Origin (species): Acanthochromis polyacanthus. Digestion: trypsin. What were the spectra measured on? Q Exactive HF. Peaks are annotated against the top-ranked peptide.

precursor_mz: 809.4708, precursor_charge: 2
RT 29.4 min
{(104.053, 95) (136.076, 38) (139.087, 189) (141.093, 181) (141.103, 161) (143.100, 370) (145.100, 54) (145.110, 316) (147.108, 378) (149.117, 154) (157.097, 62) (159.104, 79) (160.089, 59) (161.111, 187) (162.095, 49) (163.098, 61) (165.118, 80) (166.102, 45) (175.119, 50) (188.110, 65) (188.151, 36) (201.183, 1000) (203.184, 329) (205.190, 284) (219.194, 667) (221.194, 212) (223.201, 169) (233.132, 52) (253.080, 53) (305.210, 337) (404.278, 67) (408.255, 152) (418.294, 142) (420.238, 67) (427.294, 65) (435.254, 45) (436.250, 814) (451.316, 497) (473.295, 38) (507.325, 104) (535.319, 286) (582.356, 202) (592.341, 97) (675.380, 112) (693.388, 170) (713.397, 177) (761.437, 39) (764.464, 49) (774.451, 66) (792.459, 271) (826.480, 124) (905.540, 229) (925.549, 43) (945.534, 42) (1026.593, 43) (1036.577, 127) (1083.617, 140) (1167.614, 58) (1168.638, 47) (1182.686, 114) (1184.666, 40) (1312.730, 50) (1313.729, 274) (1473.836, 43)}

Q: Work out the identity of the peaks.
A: imm. M 104.053 | cleaved tag 305.210 | a(1)+ 408.255 | b(1)+ 436.250 | y(1)+ 451.316 | a(2)+ 507.325 | b(2)+ 535.319 | y(2)+ 582.356 | b(3)+ 592.341 | b(4)-H2O+ 675.380 | b(4)+ 693.388 | y(3)+ 713.397 | a(5)+ 764.464 | b(5)-H2O+ 774.451 | b(5)+ 792.459 | y(4)+ 826.480 | b(6)+ 905.540 | y(5)+ 925.549 | y(6)+ 1026.593 | b(7)+ 1036.577 | y(7)+ 1083.617 | b(8)+ 1167.614 | y(8)+ 1182.686

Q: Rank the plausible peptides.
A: [+304.2054]-MVGTVIMMK[+304.2054] 0.99

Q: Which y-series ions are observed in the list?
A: y1, y2, y3, y4, y5, y6, y7 and y8.

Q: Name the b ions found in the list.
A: b1, b2, b3, b4, b5, b6, b7 and b8.

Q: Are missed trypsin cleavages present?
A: None were missed.

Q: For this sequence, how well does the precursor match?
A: The theoretical m/z is 809.4711, which gives an error of -0.4 ppm.